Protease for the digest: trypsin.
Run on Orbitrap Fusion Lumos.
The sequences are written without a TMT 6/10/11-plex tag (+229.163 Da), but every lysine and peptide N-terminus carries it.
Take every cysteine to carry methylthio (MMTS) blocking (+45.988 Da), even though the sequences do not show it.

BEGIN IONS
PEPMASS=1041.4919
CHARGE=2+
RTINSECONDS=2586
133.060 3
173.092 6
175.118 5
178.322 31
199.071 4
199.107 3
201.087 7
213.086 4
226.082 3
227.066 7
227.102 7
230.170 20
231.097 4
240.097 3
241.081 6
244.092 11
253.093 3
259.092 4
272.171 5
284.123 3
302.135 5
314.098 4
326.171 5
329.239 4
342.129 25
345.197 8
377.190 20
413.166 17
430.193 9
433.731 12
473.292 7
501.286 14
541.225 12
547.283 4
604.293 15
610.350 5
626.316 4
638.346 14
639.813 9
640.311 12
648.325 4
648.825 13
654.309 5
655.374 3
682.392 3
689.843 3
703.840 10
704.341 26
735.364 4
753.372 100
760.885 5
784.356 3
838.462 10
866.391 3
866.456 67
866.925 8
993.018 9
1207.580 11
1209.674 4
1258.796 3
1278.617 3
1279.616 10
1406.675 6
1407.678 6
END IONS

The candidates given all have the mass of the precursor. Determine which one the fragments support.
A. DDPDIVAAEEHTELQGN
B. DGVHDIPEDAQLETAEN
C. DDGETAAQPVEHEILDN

DGVHDIPEDAQLETAEN, labeled B.

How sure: confident, 99%
Ion assignments: {"753.372": "b5", "866.456": "b6", "342.129": "int PED", "230.170": "intact tag", "413.166": "int PEDA", "604.293": "b9 2+", "501.286": "b3", "638.346": "b4", "640.311": "b10 2+ M+1", "541.225": "int PEDAQ", "244.092": "y2-H2O", "1207.580": "b9", "838.462": "a6", "703.840": "b11 2+", "639.813": "b10 2+", "345.197": "b1", "201.087": "int AE", "227.102": "int PE", "473.292": "a3", "173.092": "int TA", "1407.678": "b11 M+1", "1406.675": "b11", "654.309": "int PEDAQL", "302.135": "int ETA", "610.350": "a4", "326.171": "int DIP", "735.364": "b5-H2O", "213.086": "int ET-H2O", "231.097": "int ET", "284.123": "int ETA-H2O", "133.060": "y1", "199.107": "int PE-CO", "253.093": "int HD", "1278.617": "b10"}